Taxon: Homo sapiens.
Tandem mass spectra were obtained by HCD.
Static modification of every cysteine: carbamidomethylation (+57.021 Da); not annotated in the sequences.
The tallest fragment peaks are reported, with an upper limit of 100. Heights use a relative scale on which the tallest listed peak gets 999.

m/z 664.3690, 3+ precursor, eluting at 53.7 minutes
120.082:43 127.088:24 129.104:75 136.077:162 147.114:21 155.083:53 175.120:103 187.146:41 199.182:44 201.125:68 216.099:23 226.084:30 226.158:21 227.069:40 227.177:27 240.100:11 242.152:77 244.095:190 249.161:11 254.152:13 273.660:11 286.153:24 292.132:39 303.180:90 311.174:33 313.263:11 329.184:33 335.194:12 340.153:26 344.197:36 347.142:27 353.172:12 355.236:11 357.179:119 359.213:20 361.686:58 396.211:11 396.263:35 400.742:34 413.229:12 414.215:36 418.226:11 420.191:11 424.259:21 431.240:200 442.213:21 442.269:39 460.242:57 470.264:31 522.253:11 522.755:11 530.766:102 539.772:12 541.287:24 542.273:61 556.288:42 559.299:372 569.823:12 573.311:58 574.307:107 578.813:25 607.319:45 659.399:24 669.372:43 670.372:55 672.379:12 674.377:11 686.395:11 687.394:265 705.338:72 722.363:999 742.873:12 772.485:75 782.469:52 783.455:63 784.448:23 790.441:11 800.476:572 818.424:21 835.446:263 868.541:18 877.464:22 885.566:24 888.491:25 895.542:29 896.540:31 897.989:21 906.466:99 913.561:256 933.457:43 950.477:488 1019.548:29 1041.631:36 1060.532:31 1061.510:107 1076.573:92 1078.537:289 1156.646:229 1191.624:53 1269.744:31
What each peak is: 175.120 is y1 | 303.180 is y2 | 431.240 is y3 | 559.299 is y4 | 722.363 is y5 | 361.686 is y5++ | 835.446 is y6 | 418.226 is y6++ | 950.477 is y7 | 1078.537 is y8 | 539.772 is y8++ | 1191.624 is y9 | 359.213 is b3 | 574.307 is b5 | 687.394 is b6 | 344.197 is b6++ | 800.476 is b7 | 400.742 is b7++ | 913.561 is b8 | 1156.646 is b10 | 1269.744 is b11 | 286.153 is y2-NH3 | 413.229 is y3-H2O | 414.215 is y3-NH3 | 541.287 is y4-H2O | 542.273 is y4-NH3 | 705.338 is y5-NH3 | 353.172 is y5-NH3++ | 818.424 is y6-NH3 | 933.457 is y7-NH3 | 1060.532 is y8-H2O | 1061.510 is y8-NH3 | 530.766 is y8-H2O++ | 335.194 is b6-H2O++ | 782.469 is b7-H2O | 783.455 is b7-NH3 | 895.542 is b8-H2O | 896.540 is b8-NH3 | 569.823 is b10-H2O++ | 659.399 is a6 | 772.485 is a7 | 885.566 is a8 | 199.182 is int LL-CO | 216.099 is int NT | 227.177 is int LL | 242.152 is int IQ | 244.095 is int QD | 292.132 is int YQ | 311.174 is int NTL-H2O | 329.184 is int NTL | 347.142 is int MNT | 355.236 is int LIQ | 357.179 is int IQD | 420.191 is int YQQ | 442.269 is int NTLL | 470.264 is int LIQD | 136.077 is imm(Y)
Best hit: KVMNTLLIQDIYQQQR
Chance of being right: 99%
Bond coverage: 12 of 15
Measured neutral mass: 1990.085 Da